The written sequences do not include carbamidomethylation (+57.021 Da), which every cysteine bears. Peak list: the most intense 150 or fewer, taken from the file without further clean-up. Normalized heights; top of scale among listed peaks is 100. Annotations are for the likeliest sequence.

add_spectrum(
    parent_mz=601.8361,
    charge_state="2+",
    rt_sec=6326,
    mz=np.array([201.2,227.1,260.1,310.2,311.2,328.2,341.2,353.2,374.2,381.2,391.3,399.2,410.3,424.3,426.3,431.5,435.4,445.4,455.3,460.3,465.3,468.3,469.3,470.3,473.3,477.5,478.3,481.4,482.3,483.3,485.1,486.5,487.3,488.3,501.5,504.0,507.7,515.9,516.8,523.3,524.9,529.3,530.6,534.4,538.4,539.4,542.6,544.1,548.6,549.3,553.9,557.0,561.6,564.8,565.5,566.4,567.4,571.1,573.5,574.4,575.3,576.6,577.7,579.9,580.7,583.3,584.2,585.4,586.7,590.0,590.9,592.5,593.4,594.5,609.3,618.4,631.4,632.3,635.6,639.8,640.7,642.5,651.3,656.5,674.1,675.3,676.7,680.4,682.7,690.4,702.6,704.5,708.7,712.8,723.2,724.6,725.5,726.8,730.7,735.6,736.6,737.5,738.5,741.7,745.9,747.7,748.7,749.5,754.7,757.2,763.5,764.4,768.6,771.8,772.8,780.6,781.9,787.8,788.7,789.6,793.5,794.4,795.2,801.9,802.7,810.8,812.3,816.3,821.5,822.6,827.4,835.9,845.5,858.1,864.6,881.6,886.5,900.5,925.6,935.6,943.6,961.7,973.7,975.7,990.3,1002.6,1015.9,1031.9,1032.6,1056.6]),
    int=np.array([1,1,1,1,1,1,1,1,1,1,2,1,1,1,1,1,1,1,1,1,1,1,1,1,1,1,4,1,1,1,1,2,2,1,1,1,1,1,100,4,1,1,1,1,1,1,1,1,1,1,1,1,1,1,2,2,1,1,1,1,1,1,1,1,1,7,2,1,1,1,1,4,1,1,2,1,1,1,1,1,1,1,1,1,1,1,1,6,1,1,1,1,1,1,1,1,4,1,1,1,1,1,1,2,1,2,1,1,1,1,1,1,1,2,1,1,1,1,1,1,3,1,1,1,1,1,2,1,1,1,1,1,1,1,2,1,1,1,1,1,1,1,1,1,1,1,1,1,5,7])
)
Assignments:
391.3,y3 +MIK
478.3,y4 +S
680.4,y6 +AM
793.5,y7 +L
864.6,y8 +A
1032.6,y10 +PA
516.8,y10^2
523.3,b6
725.5,b8 +AM
1056.6,b11 +SMI
794.4,y7+i
Candidate: GIPAALAMSMIK
Confidence: 0.99
Next best: none
Elemental formula: C53H95N13O14S2 | Theoretical neutral mass: 1201.6563 Da | Error: +1.1 ppm | Bond coverage: 7 of 11 | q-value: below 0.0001 | Protein match: Sigma factor sigB regulation protein (rsbU, A0A0H3KE27) | Residues: 157-168 | Organism: Staphylococcus aureus | Observed mass: 1201.658 Da | Residues whose order the peaks leave open: G1-I2, P3-A4, A7-M8, M10-I11

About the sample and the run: Sample organism: Staphylococcus aureus subsp. aureus str. Newman. The protein sample was treated with trypsin for digestion. These are CID spectra. Fragments were measured at unit resolution, so match them within 0.5 m/z.